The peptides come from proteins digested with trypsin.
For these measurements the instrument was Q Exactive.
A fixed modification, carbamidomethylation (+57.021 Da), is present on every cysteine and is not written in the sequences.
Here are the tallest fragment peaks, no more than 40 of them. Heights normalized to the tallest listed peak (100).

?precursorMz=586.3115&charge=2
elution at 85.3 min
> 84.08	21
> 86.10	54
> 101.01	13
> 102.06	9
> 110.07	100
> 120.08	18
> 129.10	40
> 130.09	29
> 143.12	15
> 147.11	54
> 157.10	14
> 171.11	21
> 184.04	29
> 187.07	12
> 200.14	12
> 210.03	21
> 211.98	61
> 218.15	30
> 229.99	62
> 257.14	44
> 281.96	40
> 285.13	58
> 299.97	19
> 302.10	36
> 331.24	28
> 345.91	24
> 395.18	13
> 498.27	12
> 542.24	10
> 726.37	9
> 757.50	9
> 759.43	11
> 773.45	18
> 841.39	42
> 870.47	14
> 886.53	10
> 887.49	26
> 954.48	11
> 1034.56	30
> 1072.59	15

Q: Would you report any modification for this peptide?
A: No, none to report.

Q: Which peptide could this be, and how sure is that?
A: {"HFQELADLAK": "high, 99%"}

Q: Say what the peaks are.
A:
110.07,immonium H
285.13,b2
147.11,y1
86.10,immonium L/I
257.14,a2
841.39,b7
129.10,y1-H2O
1034.56,y9
218.15,y2
130.09,y1-NH3
331.24,y3
887.49,y8
84.08,immonium K-NH3
120.08,immonium F
870.47,y8-NH3
395.18,b3-H2O
200.14,y2-H2O
187.07,int. AD
759.43,y7
954.48,b8
542.24,b4
102.06,immonium E

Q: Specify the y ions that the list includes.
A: y1, y2, y3, y7, y8 and y9.

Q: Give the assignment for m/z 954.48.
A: That peak, m/z 954.48, is b8: the first 8 residues (HFQELADL), charge 1+.